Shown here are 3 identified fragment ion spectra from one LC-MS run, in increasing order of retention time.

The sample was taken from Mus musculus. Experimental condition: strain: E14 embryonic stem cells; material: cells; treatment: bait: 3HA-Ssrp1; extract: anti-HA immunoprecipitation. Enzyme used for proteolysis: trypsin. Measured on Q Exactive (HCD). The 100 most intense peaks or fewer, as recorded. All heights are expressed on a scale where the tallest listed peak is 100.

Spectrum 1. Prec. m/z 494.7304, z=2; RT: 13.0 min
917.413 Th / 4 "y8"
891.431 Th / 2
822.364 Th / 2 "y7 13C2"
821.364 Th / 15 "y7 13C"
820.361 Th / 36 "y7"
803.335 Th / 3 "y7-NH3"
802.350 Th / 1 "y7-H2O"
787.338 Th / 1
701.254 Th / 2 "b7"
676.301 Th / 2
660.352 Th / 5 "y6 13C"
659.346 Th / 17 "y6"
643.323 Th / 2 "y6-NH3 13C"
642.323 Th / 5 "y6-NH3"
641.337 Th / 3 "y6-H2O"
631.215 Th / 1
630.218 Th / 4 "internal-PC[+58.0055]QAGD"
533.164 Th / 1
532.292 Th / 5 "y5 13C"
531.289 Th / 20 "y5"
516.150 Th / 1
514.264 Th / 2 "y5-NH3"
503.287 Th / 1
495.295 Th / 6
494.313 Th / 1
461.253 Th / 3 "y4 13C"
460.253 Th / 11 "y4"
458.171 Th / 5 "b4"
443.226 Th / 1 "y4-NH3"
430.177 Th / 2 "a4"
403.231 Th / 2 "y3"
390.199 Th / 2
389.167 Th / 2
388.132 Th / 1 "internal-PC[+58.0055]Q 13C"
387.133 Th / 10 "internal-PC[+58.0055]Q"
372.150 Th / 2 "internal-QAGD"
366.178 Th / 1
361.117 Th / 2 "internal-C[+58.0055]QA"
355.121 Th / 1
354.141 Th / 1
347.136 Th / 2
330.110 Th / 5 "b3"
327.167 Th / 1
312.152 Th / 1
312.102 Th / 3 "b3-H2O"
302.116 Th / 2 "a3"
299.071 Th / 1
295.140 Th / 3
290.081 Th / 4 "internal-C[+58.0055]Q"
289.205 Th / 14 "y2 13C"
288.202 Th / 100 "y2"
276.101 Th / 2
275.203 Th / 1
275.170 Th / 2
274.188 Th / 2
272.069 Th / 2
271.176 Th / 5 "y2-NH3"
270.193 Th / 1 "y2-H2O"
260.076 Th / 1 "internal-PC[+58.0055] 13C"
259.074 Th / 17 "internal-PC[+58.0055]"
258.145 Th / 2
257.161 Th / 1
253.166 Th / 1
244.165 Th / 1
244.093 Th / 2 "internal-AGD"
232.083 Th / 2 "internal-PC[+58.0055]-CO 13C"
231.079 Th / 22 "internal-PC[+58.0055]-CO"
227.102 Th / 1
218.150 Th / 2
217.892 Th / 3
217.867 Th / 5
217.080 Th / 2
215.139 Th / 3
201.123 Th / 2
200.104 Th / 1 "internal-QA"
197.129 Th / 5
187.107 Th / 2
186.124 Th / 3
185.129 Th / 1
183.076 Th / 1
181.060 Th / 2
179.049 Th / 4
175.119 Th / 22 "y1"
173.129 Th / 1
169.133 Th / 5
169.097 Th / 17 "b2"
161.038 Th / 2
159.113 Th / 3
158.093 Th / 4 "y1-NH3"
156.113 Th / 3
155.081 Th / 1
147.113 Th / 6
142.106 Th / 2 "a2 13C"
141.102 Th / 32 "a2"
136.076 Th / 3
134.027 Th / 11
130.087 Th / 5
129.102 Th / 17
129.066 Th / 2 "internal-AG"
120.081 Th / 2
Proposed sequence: APC[+58.0055]QAGDLR, good
Measured neutral mass: 987.446 Da

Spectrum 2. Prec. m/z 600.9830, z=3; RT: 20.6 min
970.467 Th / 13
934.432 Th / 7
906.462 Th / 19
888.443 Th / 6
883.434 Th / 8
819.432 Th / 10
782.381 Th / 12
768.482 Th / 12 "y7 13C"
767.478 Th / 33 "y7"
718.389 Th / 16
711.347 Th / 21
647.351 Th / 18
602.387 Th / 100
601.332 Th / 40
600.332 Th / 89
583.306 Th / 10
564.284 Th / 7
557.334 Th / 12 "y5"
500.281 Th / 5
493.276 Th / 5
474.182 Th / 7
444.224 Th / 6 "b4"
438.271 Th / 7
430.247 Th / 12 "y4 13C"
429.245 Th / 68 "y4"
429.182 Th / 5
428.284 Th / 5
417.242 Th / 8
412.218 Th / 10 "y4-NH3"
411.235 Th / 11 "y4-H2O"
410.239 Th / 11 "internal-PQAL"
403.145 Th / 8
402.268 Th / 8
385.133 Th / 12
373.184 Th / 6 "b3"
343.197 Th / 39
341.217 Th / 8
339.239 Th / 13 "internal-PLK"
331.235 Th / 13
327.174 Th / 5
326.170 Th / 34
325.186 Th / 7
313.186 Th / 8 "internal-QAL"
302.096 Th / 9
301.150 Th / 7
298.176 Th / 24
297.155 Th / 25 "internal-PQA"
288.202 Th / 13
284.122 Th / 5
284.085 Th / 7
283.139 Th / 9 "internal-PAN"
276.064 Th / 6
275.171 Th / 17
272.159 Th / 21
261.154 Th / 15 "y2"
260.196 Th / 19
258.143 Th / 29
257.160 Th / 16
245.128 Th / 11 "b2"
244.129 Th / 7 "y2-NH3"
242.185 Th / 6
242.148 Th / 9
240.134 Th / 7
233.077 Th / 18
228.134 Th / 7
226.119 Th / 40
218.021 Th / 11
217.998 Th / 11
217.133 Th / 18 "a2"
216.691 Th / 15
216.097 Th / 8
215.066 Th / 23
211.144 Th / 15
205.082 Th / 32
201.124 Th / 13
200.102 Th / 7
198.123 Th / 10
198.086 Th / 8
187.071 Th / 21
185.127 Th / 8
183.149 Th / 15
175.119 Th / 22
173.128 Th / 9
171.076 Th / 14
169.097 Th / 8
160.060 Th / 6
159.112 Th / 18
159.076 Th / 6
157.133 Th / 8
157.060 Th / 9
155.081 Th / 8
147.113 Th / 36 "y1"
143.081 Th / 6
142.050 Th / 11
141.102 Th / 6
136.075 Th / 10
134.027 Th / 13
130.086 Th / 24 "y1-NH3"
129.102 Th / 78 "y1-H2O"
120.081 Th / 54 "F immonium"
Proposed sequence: FPQALTC[+58.0055]NTPLKPANK, good
Measured neutral mass: 1799.927 Da

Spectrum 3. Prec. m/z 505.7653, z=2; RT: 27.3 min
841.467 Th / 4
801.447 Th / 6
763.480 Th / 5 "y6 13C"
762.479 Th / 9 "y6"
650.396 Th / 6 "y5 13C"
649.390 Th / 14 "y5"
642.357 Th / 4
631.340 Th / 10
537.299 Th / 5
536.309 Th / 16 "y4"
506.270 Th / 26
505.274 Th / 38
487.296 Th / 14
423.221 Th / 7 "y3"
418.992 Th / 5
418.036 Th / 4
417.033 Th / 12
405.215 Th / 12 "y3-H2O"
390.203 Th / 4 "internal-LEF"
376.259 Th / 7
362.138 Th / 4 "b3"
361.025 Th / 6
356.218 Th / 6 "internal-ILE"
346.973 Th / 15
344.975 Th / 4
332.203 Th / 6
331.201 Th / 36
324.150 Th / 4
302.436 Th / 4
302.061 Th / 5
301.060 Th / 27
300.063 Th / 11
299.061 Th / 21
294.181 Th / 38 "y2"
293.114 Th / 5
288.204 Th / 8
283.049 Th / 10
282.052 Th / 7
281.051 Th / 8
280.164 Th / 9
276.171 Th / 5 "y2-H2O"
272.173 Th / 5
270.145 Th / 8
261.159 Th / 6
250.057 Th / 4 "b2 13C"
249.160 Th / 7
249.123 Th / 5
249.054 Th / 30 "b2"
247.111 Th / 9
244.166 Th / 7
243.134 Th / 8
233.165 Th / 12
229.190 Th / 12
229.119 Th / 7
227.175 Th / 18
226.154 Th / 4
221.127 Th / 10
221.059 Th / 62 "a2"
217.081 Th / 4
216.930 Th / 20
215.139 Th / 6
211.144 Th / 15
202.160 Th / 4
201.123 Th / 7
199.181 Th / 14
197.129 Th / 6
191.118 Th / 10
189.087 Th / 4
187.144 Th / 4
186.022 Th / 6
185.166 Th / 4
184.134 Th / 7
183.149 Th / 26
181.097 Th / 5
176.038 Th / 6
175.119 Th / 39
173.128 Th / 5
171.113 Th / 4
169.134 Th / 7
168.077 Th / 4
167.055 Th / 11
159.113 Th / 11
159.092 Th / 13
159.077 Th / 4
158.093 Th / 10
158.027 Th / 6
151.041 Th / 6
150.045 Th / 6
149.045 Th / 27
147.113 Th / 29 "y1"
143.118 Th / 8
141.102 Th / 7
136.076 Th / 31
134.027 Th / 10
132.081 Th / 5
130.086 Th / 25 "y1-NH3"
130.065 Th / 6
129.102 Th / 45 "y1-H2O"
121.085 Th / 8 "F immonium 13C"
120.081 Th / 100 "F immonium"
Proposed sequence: SC[+58.0055]IILEFK, good
Measured neutral mass: 1009.516 Da